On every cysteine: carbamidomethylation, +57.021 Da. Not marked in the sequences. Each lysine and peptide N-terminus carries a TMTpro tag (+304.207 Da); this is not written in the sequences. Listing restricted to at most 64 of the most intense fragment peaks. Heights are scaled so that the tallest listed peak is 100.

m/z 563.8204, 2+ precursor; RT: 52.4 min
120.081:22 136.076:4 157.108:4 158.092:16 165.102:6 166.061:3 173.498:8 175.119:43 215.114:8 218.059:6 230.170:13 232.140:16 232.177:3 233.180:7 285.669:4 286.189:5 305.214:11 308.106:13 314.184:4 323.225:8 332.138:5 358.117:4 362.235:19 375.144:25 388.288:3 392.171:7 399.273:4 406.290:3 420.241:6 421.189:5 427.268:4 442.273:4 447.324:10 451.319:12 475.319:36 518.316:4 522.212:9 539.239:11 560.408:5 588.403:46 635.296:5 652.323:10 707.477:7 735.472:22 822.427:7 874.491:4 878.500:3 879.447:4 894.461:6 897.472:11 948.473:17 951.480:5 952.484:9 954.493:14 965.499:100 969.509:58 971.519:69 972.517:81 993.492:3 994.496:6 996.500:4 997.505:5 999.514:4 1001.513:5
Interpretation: GILFCGR (99%)
Elemental formula: C44[13C]7H84N12[15N]2O12S
Calculated monoisotopic mass: 1125.6289 Da
Explained intensity: 38%
Bond coverage: 6 of 6
From protein: Serpin B6 (Serpinb6a, A0ABK0LM84)
Position in protein: 433-439
Observed mass: 1125.626 Da
Assigned peaks: 120.081 immonium F, 157.108 y1-H2O, 158.092 y1-NH3, 175.119 y1, 215.114 y2-NH3, 232.140 y2, 305.214 intact tag, 362.235 b1, 375.144 y3-NH3, 392.171 y3, 421.189 int(LFC), 447.324 a2, 475.319 b2, 522.212 y4-NH3, 539.239 y4, 560.408 a3, 588.403 b3, 635.296 y5-NH3, 652.323 y5, 707.477 a4, 735.472 b4

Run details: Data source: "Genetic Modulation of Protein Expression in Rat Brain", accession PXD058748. Sample species: Rattus norvegicus. Sample details: material: whole brain. The protease used was trypsin. Acquisition details: instrument Orbitrap Fusion, fragmentation HCD.